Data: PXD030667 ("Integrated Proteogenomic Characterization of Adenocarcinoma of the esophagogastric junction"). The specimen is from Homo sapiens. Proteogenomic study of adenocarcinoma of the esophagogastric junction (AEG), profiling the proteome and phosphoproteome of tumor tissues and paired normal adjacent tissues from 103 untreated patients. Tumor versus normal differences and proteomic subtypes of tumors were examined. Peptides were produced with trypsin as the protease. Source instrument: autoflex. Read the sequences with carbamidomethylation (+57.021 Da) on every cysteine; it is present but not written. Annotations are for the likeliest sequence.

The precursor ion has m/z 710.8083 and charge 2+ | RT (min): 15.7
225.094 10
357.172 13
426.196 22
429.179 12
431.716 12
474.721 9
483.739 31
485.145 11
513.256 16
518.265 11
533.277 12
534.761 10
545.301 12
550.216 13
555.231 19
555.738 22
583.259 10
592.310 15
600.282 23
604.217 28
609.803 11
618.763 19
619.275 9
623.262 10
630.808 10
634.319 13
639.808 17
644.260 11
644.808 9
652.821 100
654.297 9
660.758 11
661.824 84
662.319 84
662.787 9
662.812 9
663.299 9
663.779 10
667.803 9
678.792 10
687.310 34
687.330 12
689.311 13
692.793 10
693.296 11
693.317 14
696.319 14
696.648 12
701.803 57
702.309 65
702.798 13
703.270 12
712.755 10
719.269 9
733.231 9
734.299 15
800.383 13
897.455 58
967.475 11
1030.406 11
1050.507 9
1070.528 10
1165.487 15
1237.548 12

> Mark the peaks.
513.26 y4, 600.28 y5, 687.31 y6, 800.38 y7, 897.46 y8, 1165.49 y10, 583.26 y10^2+, 618.76 y11^2+, 357.17 b4, 734.30 b7, 483.74 y9-H3PO4^2+, 426.20 b5-H3PO4, 661.82 parent-H3PO4^2+, 701.80 parent-H2O^2+, 702.31 parent-NH3^2+

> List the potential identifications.
1) SPATS(+79.97)PISSNSHR (confidence 0.99)

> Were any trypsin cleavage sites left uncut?
Zero missed sites.

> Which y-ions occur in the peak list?
y4, y5, y6, y7, y8, y10 and y11.